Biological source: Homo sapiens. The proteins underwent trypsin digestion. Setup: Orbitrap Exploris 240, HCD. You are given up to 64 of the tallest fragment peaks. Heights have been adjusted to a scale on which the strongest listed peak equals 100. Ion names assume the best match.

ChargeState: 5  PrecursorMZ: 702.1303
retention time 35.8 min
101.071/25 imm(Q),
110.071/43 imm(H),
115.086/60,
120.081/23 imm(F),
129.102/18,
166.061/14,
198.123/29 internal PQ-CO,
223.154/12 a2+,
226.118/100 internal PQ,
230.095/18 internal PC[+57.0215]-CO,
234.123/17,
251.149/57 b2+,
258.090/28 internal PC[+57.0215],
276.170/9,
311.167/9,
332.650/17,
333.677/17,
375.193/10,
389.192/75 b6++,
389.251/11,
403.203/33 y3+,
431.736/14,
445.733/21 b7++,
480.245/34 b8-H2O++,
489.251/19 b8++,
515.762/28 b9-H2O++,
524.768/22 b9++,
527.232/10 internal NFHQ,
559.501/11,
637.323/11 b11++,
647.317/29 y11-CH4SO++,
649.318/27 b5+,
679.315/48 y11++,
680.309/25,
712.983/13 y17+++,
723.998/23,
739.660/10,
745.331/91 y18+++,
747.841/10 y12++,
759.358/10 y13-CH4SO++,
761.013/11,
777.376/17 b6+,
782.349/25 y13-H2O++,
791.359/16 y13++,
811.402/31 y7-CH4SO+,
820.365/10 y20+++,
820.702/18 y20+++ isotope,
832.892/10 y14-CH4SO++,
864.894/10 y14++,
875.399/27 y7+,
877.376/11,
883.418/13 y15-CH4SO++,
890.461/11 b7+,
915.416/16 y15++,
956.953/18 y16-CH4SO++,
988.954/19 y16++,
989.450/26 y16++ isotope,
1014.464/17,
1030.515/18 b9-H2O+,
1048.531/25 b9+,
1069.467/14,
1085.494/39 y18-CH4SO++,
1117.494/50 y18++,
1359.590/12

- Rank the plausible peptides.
  LHNFHQLSAPQPC[+57.0215]FTFSHPNRDPM[+15.9949]IDNNR [firm, 99%]

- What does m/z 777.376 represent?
  The signal at m/z 777.376 is annotated b6+: the first 6 residues (LHNFHQ), charge 1+.

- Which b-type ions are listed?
  b2, b5, b6, b7, b8, b9 and b11.